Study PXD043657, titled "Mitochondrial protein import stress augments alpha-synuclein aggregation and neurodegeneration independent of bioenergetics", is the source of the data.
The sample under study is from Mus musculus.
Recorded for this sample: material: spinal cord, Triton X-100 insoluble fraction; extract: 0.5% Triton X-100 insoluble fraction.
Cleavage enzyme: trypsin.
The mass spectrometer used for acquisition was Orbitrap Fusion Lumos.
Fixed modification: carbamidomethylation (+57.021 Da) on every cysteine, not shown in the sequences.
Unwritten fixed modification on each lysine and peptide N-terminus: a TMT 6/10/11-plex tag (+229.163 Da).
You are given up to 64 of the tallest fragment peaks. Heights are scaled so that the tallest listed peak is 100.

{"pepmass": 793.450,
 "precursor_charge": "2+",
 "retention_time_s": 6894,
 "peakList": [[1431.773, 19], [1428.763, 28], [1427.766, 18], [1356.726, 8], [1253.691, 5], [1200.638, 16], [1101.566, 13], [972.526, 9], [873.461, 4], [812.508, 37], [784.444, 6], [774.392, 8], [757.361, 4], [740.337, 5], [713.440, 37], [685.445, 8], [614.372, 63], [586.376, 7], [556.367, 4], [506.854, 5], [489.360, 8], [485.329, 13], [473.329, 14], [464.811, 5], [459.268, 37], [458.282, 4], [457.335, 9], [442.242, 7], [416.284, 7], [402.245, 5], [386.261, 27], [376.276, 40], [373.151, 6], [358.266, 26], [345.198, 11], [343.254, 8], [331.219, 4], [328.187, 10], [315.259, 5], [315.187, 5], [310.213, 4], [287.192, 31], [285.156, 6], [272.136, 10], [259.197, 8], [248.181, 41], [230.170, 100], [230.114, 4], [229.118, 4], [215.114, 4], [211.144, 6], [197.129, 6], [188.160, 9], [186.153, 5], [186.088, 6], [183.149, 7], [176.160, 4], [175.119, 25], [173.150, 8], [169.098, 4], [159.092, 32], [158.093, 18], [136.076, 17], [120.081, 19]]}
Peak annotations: y1 +R at 175.119; y4 +LGG at 402.245; y5 +G at 459.268; y7 +WE at 774.392; y8 +V at 873.461; y9 +V at 972.526; y10 +E at 1101.566; y11 +V at 1200.638; b1 +G at 287.192; b2 +V at 386.261; b3 +V at 485.329; b4 +E at 614.372; b5 +V at 713.440; b6 +V at 812.508; y1-NH3 at 158.093; y2-NH3 at 215.114; y3-NH3 at 272.136; y5-NH3 at 442.242; y7-NH3 at 757.361; a1 at 259.197; a2 at 358.266; a3 at 457.335; a4 at 586.376; a5 at 685.445; precursor-H2O^2 at 784.444; internal-VE at 229.118; internal-GLGG at 285.156; internal-VVE at 328.187; internal-WEG at 373.151; imm(W) at 159.092; intact tag at 230.170
Top hit: GVVEVVWEGLGGR (0.99)
Modifications: only the fixed ones
Chemical formula: C69[13C]4H117N18[15N]O20
Theoretical neutral mass: 1584.8827 Da
Matched intensity: 63%
Cleavages seen: 9 of 12
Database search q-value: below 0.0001
Protein match: Paralemmin-3 (Palm3, A2TJV2)
Location: 282-294
Organism: Mus musculus
Observed mass: 1584.885 Da
Order not fixed by the main ion series: W7-E8, L10-G12